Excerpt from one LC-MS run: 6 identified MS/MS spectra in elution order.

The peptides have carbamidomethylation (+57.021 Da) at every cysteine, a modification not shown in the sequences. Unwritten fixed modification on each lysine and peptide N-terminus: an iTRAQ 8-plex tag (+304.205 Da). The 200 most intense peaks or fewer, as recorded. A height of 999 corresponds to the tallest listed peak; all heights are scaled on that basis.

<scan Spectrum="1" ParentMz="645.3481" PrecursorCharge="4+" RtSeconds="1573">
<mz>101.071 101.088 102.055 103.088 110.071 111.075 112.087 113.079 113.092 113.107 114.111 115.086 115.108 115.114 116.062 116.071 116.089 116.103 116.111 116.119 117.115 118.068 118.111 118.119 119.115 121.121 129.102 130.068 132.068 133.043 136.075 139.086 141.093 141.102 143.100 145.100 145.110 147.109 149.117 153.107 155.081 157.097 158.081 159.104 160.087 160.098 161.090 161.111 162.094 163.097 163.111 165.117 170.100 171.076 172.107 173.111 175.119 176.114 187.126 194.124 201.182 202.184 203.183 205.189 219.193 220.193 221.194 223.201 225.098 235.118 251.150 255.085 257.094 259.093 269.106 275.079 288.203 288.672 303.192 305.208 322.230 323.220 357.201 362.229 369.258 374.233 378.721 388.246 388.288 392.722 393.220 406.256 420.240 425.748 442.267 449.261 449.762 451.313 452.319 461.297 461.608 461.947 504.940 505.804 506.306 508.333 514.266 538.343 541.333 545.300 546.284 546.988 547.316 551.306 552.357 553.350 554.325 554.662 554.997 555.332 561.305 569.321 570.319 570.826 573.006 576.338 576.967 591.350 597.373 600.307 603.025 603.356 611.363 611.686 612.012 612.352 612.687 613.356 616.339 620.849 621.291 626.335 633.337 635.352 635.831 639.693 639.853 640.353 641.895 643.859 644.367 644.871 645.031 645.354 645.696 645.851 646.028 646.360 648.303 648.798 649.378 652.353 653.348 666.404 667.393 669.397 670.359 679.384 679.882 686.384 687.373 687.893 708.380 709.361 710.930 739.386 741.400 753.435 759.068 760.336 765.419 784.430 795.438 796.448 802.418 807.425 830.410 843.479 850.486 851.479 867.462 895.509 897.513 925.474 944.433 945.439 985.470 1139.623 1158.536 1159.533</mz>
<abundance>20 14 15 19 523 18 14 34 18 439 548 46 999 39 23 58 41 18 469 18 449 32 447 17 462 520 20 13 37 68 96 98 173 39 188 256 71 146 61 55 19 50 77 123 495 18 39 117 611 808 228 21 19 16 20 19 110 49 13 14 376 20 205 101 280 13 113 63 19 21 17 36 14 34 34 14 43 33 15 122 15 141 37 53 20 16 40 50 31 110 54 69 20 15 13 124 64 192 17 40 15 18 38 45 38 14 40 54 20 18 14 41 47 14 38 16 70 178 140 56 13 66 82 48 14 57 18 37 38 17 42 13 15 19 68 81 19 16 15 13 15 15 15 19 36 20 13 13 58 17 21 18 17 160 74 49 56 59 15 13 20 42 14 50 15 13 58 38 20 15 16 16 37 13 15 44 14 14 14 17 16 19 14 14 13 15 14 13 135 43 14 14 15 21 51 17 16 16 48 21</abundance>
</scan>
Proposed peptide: TYTCNVDHKPSNTK with an M+1 precursor
Est. probability: 95%
Fragment assignments: 110.07 is immonium H, 111.08 is immonium H iso1, 113.11 is reporter, 114.11 is reporter, 115.11 is reporter, 115.11 is reporter, 116.10 is reporter, 116.11 is reporter, 116.12 is reporter, 117.12 is reporter, 118.11 is reporter, 118.12 is reporter, 119.12 is reporter, 121.12 is reporter, 133.04 is immonium C(cam), 136.08 is immonium Y, 305.21 is tag ion, 406.26 is b_1, 425.75 is y_5 2+, 451.31 is y_1, 452.32 is y_1 iso1, 551.31 is b_2-H2O, 552.36 is y_2, 569.32 is b_2, 570.32 is b_2 iso1, 641.90 is y_6 2+, 648.30 is b_8 2+, 649.38 is y_3-NH3, 652.35 is b_3-H2O, 666.40 is y_3, 670.36 is b_3, 753.44 is y_4, 850.49 is y_5, 944.43 is b_5, 945.44 is b_5 iso1, 1158.54 is b_7, 1159.53 is b_7 iso1

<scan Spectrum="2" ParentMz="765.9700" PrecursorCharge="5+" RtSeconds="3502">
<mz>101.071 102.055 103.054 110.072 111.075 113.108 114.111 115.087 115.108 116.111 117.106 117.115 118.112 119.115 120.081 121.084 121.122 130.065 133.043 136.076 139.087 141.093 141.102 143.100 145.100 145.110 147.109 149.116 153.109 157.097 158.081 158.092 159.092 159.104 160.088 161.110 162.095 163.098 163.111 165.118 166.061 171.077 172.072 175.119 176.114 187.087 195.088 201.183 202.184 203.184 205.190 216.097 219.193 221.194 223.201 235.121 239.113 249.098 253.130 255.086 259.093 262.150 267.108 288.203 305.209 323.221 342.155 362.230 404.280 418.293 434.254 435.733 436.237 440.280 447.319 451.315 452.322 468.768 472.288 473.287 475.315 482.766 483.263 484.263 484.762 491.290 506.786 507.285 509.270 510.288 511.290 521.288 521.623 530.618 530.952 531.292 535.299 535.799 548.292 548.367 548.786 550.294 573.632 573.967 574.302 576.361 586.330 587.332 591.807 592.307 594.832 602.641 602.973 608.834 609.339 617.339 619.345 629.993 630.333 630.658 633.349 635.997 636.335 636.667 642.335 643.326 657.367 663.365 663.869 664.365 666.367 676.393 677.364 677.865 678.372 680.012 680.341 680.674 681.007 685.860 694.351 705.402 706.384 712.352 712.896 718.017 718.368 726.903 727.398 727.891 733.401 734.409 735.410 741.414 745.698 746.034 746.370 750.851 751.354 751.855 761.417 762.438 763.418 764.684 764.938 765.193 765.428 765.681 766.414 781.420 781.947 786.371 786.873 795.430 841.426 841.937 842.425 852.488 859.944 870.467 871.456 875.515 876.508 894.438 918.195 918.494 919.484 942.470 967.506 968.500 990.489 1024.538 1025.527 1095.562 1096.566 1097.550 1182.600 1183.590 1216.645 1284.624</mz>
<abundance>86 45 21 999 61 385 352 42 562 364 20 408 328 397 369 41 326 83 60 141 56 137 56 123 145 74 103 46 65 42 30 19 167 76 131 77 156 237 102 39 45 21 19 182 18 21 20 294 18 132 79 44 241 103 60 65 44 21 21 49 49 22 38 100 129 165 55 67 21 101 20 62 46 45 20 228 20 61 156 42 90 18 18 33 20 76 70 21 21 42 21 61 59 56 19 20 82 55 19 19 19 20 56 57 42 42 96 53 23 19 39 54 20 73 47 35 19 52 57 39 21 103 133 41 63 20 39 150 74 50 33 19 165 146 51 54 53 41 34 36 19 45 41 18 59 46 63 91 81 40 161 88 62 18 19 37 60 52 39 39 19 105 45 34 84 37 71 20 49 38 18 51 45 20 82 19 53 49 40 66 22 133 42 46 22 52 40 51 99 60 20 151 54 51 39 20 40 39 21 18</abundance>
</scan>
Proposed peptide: GLTEGLHGFHVHEFGDNTAGCTSAGPHFNPLSR with an M+2 precursor
Est. probability: 85%
Close rivals: GLTEGLHGFHVHEFGDN[Deamidated]TAGCTSAGPHFNPLSR with an M+1 precursor 10%
The extra dalton could be deamidation or an isotope peak.
Species: Homo sapiens
Fragment assignments, assuming the first: 102.06 is immonium E, 110.07 is immonium H, 111.08 is immonium H iso1, 113.11 is reporter, 114.11 is reporter, 115.11 is reporter, 116.11 is reporter, 117.11 is reporter, 117.12 is reporter, 118.11 is reporter, 119.12 is reporter, 121.12 is reporter, 133.04 is immonium C(cam), 158.09 is y_1-NH3, 175.12 is y_1, 216.10 is internal SAG, 262.15 is y_2, 342.16 is internal HGF, 362.23 is b_1, 435.73 is y_7 2+, 436.24 is y_7 2+ iso1, 447.32 is a_2, 472.29 is y_4, 473.29 is y_4 iso1, 475.32 is b_2, 484.26 is y_8 2+, 484.76 is y_8 2+ iso1, 506.79 is b_7 2+, 507.29 is b_7 2+ iso1, 530.62 is b_12 3+, 530.95 is b_12 3+ iso1, 531.29 is b_12 3+ iso2, 535.30 is b_8 2+, 535.80 is b_8 2+ iso1, 548.29 is y_10 2+, 548.37 is a_3, 573.63 is b_13 3+, 573.97 is b_13 3+ iso1, 574.30 is b_13 3+ iso2, 576.36 is b_3, 586.33 is y_5, 587.33 is y_5 iso1, 591.81 is y_11 2+, 592.31 is y_11 2+ iso1, 608.83 is b_9 2+, 609.34 is b_9 2+ iso1, 642.34 is y_12 2+, 677.36 is b_10 2+, 677.87 is b_10 2+ iso1, 678.37 is b_10 2+ iso2, 680.01 is b_16 3+, 680.34 is b_16 3+ iso1, 680.67 is b_16 3+ iso2, 681.01 is b_16 3+ iso3, 705.40 is b_4, 718.02 is b_17 3+, 726.90 is b_11 2+, 727.40 is b_11 2+ iso1, 733.40 is y_6, 734.41 is y_6 iso1, 735.41 is y_6 iso2, 750.85 is y_14 2+, 751.35 is y_14 2+ iso1, 751.86 is y_14 2+ iso2, 762.44 is b_5, 786.37 is y_15 2+, 786.87 is y_15 2+ iso1, 795.43 is b_12 2+, 859.94 is b_13 2+, 870.47 is y_7, 875.52 is b_6, 967.51 is y_8, 1024.54 is y_9, 1095.56 is y_10, 1096.57 is y_10 iso1, 1182.60 is y_11, 1216.65 is b_9

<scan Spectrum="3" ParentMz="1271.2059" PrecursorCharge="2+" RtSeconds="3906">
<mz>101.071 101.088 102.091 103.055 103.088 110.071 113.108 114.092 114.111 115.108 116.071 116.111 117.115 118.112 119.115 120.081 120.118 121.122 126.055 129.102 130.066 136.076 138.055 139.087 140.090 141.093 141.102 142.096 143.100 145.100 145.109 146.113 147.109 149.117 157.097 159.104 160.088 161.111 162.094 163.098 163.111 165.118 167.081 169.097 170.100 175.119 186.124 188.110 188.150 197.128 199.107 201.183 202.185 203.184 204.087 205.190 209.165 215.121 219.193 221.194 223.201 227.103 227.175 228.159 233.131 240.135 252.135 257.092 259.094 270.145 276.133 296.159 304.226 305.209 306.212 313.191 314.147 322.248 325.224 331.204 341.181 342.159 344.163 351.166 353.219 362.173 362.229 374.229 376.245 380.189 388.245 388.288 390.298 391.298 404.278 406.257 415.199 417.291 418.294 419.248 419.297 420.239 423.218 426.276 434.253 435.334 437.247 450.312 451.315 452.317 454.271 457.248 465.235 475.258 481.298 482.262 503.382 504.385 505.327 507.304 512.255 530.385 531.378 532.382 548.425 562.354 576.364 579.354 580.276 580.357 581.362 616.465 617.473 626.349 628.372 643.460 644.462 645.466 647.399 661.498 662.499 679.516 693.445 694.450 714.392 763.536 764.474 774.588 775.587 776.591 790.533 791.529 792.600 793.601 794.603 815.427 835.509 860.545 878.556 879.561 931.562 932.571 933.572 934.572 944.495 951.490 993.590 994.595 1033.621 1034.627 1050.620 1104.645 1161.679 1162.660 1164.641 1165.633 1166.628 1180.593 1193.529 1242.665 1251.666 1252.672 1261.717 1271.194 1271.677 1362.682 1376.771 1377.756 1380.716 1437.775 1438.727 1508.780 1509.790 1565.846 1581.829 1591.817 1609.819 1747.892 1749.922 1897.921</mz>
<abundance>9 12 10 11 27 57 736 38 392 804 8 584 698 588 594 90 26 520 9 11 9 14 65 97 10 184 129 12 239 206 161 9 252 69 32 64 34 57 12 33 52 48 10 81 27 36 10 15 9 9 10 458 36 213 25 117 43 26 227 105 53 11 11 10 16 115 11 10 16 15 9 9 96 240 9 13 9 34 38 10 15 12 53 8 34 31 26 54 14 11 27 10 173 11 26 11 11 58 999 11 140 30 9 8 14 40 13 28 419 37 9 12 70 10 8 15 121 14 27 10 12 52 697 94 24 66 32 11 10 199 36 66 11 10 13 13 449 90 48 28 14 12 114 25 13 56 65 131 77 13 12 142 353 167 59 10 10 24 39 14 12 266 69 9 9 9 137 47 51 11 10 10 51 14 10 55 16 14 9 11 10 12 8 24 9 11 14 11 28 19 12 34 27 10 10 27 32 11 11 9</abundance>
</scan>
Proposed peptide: LLLFSDGN[Deamidated]SQGATPAAIEK
Est. probability: 95%
Precursor mass error: +1.0 ppm | Species: Homo sapiens
Fragment assignments: 101.07 is immonium Q, 113.11 is reporter, 114.11 is reporter, 115.11 is reporter, 116.11 is reporter, 117.12 is reporter, 118.11 is reporter, 119.12 is reporter, 120.12 is reporter, 121.12 is reporter, 141.10 is internal PA-CO, 169.10 is internal PA, 170.10 is internal PA iso1, 199.11 is internal TP, 227.18 is internal LL, 240.14 is internal PAA, 252.14 is internal ATP-H2O, 270.15 is internal ATP, 305.21 is tag ion, 306.21 is tag ion iso1, 341.18 is internal ATPA, 353.22 is internal PAAI, 390.30 is a_1, 391.30 is a_1 iso1, 418.29 is b_1, 419.30 is b_1 iso1, 451.32 is y_1, 452.32 is y_1 iso1, 482.26 is internal PAAIE, 503.38 is a_2, 504.39 is a_2 iso1, 531.38 is b_2, 532.38 is b_2 iso1, 562.35 is y_2-H2O, 580.36 is y_2, 581.36 is y_2 iso1, 616.47 is a_3, 617.47 is a_3 iso1, 644.46 is b_3, 645.47 is b_3 iso1, 693.45 is y_3, 694.45 is y_3 iso1, 763.54 is a_4, 764.47 is y_4, 791.53 is b_4, 835.51 is y_5, 860.55 is b_5-H2O, 878.56 is b_5, 879.56 is b_5 iso1, 932.57 is y_6, 933.57 is y_6 iso1, 934.57 is y_6 iso2, 993.59 is b_6, 994.60 is b_6 iso1, 1033.62 is y_7, 1034.63 is y_7 iso1, 1050.62 is b_7, 1104.65 is y_8, 1161.68 is y_9, 1165.63 is b_8, 1166.63 is b_8 iso1, 1252.67 is b_9, 1271.19 is parent 2+, 1376.77 is y_11, 1380.72 is b_10, 1437.78 is b_11, 1508.78 is b_12, 1509.79 is b_12 iso1, 1581.83 is a_13, 1591.82 is b_13-H2O, 1609.82 is b_13, 1897.92 is y_16

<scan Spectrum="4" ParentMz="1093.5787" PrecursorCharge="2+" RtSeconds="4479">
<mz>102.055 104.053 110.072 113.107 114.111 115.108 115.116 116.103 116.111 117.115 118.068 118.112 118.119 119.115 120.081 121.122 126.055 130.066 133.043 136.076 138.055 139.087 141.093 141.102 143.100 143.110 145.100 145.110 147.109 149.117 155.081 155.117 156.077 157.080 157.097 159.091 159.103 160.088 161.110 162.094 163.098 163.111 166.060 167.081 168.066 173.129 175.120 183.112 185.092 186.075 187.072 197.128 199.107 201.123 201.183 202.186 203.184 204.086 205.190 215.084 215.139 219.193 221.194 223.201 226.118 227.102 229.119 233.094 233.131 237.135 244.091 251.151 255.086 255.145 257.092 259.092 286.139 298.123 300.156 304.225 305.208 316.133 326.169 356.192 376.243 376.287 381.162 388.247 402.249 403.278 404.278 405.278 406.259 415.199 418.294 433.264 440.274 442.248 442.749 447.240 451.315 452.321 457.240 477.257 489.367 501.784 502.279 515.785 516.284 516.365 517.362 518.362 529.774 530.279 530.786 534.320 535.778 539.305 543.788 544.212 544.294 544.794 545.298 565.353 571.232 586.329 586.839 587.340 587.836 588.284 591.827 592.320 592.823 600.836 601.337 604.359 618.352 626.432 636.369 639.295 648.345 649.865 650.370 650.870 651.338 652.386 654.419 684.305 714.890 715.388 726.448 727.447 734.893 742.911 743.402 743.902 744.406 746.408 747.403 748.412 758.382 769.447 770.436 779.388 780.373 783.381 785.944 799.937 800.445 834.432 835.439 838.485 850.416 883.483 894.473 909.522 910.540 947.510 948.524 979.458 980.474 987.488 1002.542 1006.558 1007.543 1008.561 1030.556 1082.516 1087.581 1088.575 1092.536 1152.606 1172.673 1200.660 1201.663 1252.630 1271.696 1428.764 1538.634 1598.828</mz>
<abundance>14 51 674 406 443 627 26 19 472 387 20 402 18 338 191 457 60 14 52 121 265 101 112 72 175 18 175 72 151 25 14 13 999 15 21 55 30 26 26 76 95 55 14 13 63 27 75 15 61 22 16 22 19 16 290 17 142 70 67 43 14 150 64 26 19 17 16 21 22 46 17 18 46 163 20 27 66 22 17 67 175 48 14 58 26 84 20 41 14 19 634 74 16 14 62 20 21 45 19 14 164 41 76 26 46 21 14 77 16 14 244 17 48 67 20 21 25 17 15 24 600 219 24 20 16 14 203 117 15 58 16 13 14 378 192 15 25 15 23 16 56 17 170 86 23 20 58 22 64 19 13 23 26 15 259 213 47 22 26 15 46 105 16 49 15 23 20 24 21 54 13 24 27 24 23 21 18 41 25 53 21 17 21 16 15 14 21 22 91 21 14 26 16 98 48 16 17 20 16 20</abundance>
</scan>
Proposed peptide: VIHDNFGIVEGLMTTVH
Est. probability: 99%
Precursor mass error: -3.6 ppm | Species: Homo sapiens | Peptide ends: one end was not made by the enzyme
Fragment assignments: 102.06 is immonium E, 104.05 is immonium M, 110.07 is immonium H, 113.11 is reporter, 114.11 is reporter, 115.11 is reporter, 115.12 is reporter, 116.10 is reporter, 116.11 is reporter, 117.12 is reporter, 118.11 is reporter, 118.12 is reporter, 119.12 is reporter, 121.12 is reporter, 156.08 is y_1, 157.08 is y_1 iso1, 173.13 is internal TV-CO, 183.11 is internal TV-H2O, 187.07 is internal EG, 201.12 is internal TV, 215.08 is internal MT-H2O, 229.12 is internal VE, 233.09 is internal MT, 237.14 is y_2-H2O, 251.15 is internal IH, 255.15 is y_2, 286.14 is internal VEG, 300.16 is internal EGL, 356.19 is y_3, 376.29 is a_1, 404.28 is b_1, 405.28 is b_1 iso1, 457.24 is y_4, 489.37 is a_2, 517.36 is b_2, 518.36 is b_2 iso1, 588.28 is y_5, 591.83 is b_8-H2O 2+, 592.32 is b_8-NH3 2+, 592.82 is b_8-NH3 2+ iso1, 600.84 is b_8 2+, 601.34 is b_8 2+ iso1, 626.43 is a_3, 650.37 is b_9 2+, 650.87 is b_9 2+ iso1, 654.42 is b_3, 714.89 is b_10 2+, 715.39 is b_10 2+ iso1, 734.89 is b_11-NH3 2+, 743.40 is b_11 2+, 743.90 is b_11 2+ iso1, 744.41 is b_11 2+ iso2, 758.38 is y_7, 769.45 is b_4, 799.94 is b_12 2+, 800.45 is b_12 2+ iso1, 883.48 is b_5, 1007.54 is b_16-NH3 2+, 1030.56 is b_6, 1087.58 is b_7, 1088.58 is b_7 iso1, 1172.67 is a_8, 1200.66 is b_8, 1201.66 is b_8 iso1, 1428.76 is b_10

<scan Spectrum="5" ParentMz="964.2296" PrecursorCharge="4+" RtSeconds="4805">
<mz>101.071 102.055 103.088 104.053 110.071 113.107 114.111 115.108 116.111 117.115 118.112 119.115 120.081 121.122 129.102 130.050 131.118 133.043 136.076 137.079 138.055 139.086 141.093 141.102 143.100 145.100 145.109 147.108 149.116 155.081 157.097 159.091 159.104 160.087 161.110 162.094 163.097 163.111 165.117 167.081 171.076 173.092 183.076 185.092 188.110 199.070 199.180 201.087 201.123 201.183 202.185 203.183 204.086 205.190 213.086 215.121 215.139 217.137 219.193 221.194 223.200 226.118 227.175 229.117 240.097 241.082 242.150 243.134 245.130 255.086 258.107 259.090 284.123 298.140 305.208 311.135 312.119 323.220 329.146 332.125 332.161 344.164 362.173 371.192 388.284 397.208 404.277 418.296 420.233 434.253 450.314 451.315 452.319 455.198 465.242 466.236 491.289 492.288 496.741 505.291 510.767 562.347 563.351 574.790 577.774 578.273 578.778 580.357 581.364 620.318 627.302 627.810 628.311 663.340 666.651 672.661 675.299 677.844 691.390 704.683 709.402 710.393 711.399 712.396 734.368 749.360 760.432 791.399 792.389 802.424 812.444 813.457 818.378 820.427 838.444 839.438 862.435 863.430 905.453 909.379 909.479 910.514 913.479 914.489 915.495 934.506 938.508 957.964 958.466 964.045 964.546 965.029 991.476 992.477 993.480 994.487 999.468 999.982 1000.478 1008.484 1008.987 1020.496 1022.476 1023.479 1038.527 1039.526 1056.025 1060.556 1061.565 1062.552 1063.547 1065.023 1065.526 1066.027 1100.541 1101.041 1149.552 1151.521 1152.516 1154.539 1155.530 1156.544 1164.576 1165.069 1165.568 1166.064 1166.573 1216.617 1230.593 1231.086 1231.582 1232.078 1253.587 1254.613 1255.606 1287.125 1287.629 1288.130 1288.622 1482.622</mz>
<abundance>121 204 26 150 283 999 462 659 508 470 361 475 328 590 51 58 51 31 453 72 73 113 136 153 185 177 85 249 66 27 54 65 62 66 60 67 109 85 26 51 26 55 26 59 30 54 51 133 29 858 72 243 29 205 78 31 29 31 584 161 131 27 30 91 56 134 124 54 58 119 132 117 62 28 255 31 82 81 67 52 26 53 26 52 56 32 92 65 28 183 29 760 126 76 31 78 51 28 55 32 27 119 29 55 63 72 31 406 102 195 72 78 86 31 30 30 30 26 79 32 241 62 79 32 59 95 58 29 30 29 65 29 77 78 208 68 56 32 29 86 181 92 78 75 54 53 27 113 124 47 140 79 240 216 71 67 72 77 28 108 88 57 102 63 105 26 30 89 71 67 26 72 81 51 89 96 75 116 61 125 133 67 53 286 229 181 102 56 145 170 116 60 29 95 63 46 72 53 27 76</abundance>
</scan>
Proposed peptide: EADECIESEDKTLAEMLLQEAEEEK with an M+2 precursor
Est. probability: 85%
Close rivals: EADECIESEDKTLAEMLLQ[Deamidated]EAEEEK with an M+1 precursor 15%
The extra dalton could be deamidation or an isotope peak.
Species: Homo sapiens
Fragment assignments, assuming the first: 101.07 is immonium Q, 102.06 is immonium E, 104.05 is immonium M, 113.11 is reporter, 114.11 is reporter, 115.11 is reporter, 116.11 is reporter, 117.12 is reporter, 118.11 is reporter, 119.12 is reporter, 121.12 is reporter, 133.04 is immonium C(cam), 311.14 is internal QEA-H2O, 329.15 is internal QEA, 332.13 is internal AEM, 371.19 is internal LQE, 434.25 is b_1, 451.32 is y_1, 452.32 is y_1 iso1, 505.29 is b_2, 510.77 is y_6-H2O 2+, 562.35 is y_2-H2O, 563.35 is y_2-H2O iso1, 574.79 is y_7-H2O 2+, 580.36 is y_2, 581.36 is y_2 iso1, 620.32 is b_3, 691.39 is y_3-H2O, 709.40 is y_3, 749.36 is b_4, 820.43 is y_4-H2O, 838.44 is y_4, 862.44 is y_12 2+, 909.38 is b_5, 909.48 is y_5, 957.96 is b_11 2+, 958.47 is b_11 2+ iso1, 999.47 is b_12-H2O 2+, 999.98 is b_12-NH3 2+, 1000.48 is b_12-NH3 2+ iso1, 1008.48 is b_12 2+, 1008.99 is b_12 2+ iso1, 1020.50 is y_6-H2O, 1022.48 is b_6, 1023.48 is b_6 iso1, 1038.53 is y_6, 1039.53 is y_6 iso1, 1056.03 is b_13-H2O 2+, 1065.02 is b_13 2+, 1065.53 is b_13 2+ iso1, 1066.03 is b_13 2+ iso2, 1100.54 is b_14 2+, 1101.04 is b_14 2+ iso1, 1149.55 is y_7-NH3, 1151.52 is b_7, 1152.52 is b_7 iso1, 1165.07 is b_15 2+, 1165.57 is b_15 2+ iso1, 1166.06 is b_15 2+ iso2, 1166.57 is b_15 2+ iso3, 1230.59 is b_16 2+, 1231.09 is b_16 2+ iso1, 1231.58 is b_16 2+ iso2, 1232.08 is b_16 2+ iso3, 1287.13 is b_17 2+, 1287.63 is b_17 2+ iso1, 1288.13 is b_17 2+ iso2, 1288.62 is b_17 2+ iso3, 1482.62 is b_10

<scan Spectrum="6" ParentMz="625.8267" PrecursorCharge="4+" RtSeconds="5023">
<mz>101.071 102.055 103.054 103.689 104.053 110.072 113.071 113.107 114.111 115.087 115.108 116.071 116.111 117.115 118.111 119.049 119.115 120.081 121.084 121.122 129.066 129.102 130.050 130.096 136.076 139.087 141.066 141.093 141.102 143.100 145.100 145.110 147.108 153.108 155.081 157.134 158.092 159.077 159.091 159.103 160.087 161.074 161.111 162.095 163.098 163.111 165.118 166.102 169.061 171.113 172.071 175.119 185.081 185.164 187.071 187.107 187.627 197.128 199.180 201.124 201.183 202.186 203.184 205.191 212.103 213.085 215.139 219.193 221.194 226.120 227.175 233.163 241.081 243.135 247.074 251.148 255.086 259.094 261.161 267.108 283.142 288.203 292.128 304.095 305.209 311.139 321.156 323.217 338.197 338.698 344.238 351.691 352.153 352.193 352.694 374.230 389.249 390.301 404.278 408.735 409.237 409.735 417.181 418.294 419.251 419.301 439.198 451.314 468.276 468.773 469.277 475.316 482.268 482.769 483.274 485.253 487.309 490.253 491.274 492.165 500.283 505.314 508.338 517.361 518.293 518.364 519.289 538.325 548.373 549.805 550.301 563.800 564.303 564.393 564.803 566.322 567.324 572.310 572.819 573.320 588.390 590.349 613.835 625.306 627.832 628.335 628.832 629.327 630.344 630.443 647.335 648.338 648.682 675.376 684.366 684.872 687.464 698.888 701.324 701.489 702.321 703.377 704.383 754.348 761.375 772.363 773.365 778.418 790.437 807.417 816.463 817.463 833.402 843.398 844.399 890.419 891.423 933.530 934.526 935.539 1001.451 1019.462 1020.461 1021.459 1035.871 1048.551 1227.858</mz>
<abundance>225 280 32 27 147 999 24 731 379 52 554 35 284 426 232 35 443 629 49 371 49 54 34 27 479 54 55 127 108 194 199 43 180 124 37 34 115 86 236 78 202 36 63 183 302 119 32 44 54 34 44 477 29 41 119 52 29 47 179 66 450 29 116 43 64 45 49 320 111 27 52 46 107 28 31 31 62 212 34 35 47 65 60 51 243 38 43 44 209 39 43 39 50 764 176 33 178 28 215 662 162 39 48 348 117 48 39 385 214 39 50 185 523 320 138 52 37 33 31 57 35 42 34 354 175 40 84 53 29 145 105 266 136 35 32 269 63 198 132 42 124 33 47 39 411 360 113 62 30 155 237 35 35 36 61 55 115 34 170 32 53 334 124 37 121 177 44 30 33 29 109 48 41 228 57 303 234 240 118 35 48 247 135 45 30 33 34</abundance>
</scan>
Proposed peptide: NFHIFYQLLEGGEEETLR with an M+1 precursor
Est. probability: 99%
Species: Homo sapiens
Fragment assignments: 101.07 is immonium Q, 102.06 is immonium E, 110.07 is immonium H, 113.11 is reporter, 114.11 is reporter, 115.11 is reporter, 116.11 is reporter, 117.12 is reporter, 118.11 is reporter, 119.12 is reporter, 121.12 is reporter, 136.08 is immonium Y, 158.09 is y_1-NH3, 159.08 is internal EG-CO, 169.06 is internal EG-H2O, 175.12 is y_1, 187.07 is internal EG, 197.13 is internal TL-H2O, 199.18 is internal LL-CO, 215.14 is internal TL, 227.18 is internal LL, 233.16 is internal IF-CO, 241.08 is internal EE-H2O, 243.14 is internal LE, 251.15 is internal HI, 259.09 is internal EE, 261.16 is internal IF, 283.14 is internal FY-CO, 288.20 is y_2, 292.13 is internal YQ, 305.21 is tag ion, 311.14 is internal FY, 352.19 is b_3 2+, 352.69 is b_3 2+ iso1, 389.25 is y_3, 408.74 is b_4 2+, 409.24 is b_4 2+ iso1, 409.74 is b_4 2+ iso2, 419.25 is b_1, 439.20 is internal FYQ, 482.27 is b_5 2+, 482.77 is b_5 2+ iso1, 483.27 is b_5 2+ iso2, 500.28 is y_4-H2O, 518.29 is y_4, 538.33 is a_2, 563.80 is b_6 2+, 564.30 is b_6 2+ iso1, 564.80 is b_6 2+ iso2, 566.32 is b_2, 567.32 is b_2 iso1, 627.83 is b_7 2+, 628.34 is b_7 2+ iso1, 628.83 is b_7 2+ iso2, 647.34 is y_5, 648.34 is y_5 iso1, 675.38 is a_3, 684.37 is b_8 2+, 684.87 is b_8 2+ iso1, 703.38 is b_3, 704.38 is b_3 iso1, 816.46 is b_4, 817.46 is b_4 iso1, 833.40 is y_7, 890.42 is y_8, 891.42 is y_8 iso1, 1001.45 is y_9-H2O, 1019.46 is y_9, 1020.46 is y_9 iso1, 1021.46 is y_9 iso2

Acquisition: Species: Homo sapiens. Experimental condition: material: uterosacral ligament connective tissue. Proteolysis: trypsin. Instrument for these spectra: Q Exactive.